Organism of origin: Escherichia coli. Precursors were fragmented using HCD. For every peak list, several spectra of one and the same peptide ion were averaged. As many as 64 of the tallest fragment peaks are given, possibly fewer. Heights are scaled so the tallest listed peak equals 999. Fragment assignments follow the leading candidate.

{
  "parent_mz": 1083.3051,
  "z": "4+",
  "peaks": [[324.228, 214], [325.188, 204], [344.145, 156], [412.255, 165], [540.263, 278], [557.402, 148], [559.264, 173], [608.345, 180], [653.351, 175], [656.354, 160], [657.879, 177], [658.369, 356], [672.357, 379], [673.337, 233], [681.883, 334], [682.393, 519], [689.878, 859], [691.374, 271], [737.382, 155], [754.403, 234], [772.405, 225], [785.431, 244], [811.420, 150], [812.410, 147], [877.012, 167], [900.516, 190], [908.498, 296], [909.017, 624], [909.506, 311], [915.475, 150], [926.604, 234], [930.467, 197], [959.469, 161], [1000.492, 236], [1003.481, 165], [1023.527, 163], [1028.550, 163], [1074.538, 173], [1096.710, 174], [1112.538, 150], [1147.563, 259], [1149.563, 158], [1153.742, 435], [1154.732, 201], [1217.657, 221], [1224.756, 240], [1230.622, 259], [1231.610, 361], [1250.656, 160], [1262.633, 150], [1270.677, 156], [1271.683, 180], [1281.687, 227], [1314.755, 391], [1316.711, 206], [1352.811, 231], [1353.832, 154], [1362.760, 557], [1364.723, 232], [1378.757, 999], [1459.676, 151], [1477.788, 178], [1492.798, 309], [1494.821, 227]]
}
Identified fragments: 324.228 int PII | 344.145 int VED | 540.263 b5-H2O | 608.345 y6-CH4SO | 653.351 b6-H2O | 657.879 y13-CH4SO++ | 672.357 y6 | 689.878 y13++ | 754.403 b7-H2O | 772.405 b7 | 785.431 y7 | 811.420 b8-H2O | 812.410 b8-H2O isotope | 877.012 y17-CH4SO++ | 909.017 y17++ | 909.506 y17++ isotope | 1000.492 b10 | 1147.563 b11 | 1230.622 b12-H2O | 1231.610 b12-NH3 | 1270.677 y24++ | 1281.687 y12 | 1314.755 y13-CH4SO | 1378.757 y13
Putative IDs: {"LTVEDLTGGNFTITN[+0.9840]GGVFGSLMSTPIIN[+0.9840]PPQSAILGM[+15.9949]HAIK": "low, 60%"}